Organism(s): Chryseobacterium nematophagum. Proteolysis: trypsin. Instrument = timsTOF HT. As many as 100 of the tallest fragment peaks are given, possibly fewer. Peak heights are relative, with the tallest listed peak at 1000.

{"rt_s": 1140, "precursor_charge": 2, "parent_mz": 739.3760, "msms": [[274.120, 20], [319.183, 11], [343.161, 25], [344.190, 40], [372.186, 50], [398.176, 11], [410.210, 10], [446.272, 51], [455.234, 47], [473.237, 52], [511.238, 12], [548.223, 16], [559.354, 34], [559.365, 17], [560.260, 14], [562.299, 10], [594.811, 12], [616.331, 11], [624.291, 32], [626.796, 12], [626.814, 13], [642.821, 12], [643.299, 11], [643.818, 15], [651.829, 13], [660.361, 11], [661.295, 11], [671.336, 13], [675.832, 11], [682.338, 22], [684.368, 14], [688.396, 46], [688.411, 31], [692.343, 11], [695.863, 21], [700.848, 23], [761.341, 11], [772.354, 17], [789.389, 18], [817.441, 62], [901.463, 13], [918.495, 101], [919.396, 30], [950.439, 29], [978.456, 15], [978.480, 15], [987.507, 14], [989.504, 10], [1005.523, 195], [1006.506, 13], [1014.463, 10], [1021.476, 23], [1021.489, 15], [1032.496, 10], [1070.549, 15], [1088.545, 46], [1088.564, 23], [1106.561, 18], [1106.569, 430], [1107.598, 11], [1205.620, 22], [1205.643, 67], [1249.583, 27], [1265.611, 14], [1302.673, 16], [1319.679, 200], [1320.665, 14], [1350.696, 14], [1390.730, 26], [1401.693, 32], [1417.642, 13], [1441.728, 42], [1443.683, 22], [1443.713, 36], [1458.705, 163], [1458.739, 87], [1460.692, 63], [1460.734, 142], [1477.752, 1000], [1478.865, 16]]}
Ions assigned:
446.272 y4
559.354 y5
688.396 y6
817.441 y7
918.495 y8
1005.523 y9
1106.569 y10
1205.643 y11
1319.679 y12
1390.730 y13
695.863 y13++
372.186 b4
473.237 b5
560.260 b6
919.396 b9
1032.496 b10
901.463 y8-NH3
987.507 y9-H2O
1088.564 y10-H2O
594.811 y11-NH3++
1302.673 y12-NH3
651.829 y12-NH3++
455.234 b5-H2O
643.299 b7-H2O
772.354 b8-H2O
1014.463 b10-H2O
344.190 a4
1477.752 p
First choice: SANVTSTEEIKGNK (almost certain, 99%)
Mods: none
Monoisotopic mass: 1476.7420 Da
Matched intensity: 66%
Cleavages seen: 10 of 13
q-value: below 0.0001